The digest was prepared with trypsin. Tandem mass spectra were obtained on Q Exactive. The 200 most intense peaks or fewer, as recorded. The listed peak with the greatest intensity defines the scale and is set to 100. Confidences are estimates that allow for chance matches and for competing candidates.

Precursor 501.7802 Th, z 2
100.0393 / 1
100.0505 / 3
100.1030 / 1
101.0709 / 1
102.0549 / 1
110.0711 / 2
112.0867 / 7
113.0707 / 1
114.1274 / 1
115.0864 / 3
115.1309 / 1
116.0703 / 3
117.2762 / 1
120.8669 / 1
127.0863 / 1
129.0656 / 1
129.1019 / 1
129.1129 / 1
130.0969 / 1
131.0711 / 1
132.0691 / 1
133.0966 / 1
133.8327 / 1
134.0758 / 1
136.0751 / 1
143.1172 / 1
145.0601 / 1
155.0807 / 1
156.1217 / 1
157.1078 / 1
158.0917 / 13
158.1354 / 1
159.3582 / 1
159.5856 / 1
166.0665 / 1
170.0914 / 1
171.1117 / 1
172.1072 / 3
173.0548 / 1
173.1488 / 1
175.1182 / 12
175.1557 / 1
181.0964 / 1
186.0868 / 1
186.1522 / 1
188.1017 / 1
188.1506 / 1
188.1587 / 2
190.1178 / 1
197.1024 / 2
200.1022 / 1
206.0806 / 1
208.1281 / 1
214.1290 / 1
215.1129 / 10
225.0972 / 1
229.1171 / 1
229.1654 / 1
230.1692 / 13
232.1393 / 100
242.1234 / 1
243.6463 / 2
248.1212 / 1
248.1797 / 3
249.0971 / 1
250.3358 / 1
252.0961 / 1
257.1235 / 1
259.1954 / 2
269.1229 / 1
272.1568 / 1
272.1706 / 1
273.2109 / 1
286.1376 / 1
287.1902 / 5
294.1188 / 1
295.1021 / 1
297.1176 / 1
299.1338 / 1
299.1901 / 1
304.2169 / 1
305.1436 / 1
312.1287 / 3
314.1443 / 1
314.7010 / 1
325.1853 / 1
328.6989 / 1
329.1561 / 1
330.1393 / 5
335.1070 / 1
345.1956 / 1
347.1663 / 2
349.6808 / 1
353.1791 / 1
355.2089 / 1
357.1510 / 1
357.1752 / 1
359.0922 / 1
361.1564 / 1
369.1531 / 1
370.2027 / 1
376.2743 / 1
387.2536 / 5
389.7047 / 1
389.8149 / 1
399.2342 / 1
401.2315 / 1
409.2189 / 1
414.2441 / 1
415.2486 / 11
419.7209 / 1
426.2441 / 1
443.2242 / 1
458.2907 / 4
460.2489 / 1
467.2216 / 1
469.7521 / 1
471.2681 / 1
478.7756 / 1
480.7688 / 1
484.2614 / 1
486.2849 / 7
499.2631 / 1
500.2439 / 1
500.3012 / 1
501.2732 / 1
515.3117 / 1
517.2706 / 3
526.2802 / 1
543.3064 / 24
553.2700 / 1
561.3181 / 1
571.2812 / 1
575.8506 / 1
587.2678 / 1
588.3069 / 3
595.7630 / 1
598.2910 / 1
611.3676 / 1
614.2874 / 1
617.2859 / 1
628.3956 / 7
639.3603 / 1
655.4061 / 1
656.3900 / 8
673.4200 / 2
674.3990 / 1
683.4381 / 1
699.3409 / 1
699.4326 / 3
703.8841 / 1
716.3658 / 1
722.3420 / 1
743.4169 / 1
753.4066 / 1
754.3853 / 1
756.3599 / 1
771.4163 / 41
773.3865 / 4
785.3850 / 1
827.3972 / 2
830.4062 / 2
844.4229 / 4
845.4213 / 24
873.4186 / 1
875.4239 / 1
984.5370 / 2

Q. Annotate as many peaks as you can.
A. 101.0709 is Q immonium; 112.0867 is R-NH3 immonium; 129.0656 is int(AG); 129.1129 is R immonium; 143.1172 is int(GI-CO); 145.0601 is int(DG-CO); 157.1078 is y1-H2O+; 158.0917 is y1-NH3+; 171.1117 is int(GI); 172.1072 is int(QA-CO); 173.0548 is int(DG); 175.1182 is y1+; 200.1022 is int(QA); 214.1290 is y2-H2O+; 215.1129 is y2-NH3+; 229.1171 is int(ID); 230.1692 is whole tag; 232.1393 is y2+; 257.1235 is int(QAG); 259.1954 is a1+; 286.1376 is int(GID); 287.1902 is b1+; 329.1561 is y3-H2O+; 330.1393 is y3-NH3+; 347.1663 is y3+; 349.6808 is y7-H2O++; 357.1752 is int(AGID); 387.2536 is a2+; 415.2486 is b2+; 443.2242 is y4-NH3+; 458.2907 is a3+; 460.2489 is y4+; 486.2849 is b3+; 499.2631 is y5-H2O+; 515.3117 is a4+; 517.2706 is y5+; 526.2802 is b4-NH3+; 543.3064 is b4+; 571.2812 is y6-NH3+; 588.3069 is y6+; 628.3956 is a5+; 639.3603 is b5-NH3+; 656.3900 is b5+; 699.3409 is y7-NH3+; 716.3658 is y7+; 743.4169 is a6+; 753.4066 is b6-H2O+; 754.3853 is b6-NH3+; 771.4163 is b6+

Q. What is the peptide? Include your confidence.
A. [TMT6plex]-GQAGIDGR (prob. 0.99)